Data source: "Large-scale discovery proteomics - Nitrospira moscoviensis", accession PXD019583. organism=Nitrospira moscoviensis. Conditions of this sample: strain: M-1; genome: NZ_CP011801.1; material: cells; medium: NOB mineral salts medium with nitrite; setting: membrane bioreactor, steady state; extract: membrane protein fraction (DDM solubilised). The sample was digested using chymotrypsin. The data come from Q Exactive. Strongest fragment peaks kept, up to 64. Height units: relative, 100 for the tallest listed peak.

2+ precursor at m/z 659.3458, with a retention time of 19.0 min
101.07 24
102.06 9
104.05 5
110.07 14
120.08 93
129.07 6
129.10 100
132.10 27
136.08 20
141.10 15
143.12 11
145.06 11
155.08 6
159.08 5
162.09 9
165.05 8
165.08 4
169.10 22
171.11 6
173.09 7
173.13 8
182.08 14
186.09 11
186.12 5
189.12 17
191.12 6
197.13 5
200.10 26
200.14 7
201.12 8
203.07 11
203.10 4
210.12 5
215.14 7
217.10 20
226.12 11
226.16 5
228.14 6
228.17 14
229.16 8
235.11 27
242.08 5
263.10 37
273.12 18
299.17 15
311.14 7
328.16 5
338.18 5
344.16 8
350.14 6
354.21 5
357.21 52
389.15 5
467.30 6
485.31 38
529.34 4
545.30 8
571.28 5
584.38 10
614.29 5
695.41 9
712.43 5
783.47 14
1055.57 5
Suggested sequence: FDSGQAQVKPAGL (99%)
Elemental formula: C58H92N16O19 | Error: +3.5 ppm | Source protein: OmpA-like domain-containing protein (NITMOv2_2507, A0A0K2GD97)
Peaks accounted for: imm(F) = 120.08, y4 = 357.21, y5 = 485.31, b2 = 263.10, y1 = 132.10, a2 = 235.11, imm(Q) = 101.07, int. SGQ = 273.12, y2 = 189.12, int. AQV = 299.17, y8 = 783.47, int. PAG = 226.12, y6 = 584.38, y7-NH3 = 695.41, int. SGQA = 344.16, y2-H2O = 171.11, b3 = 350.14, int. QAQ = 328.16, b4-H2O = 389.15, int. KPAG = 354.21, y7 = 712.43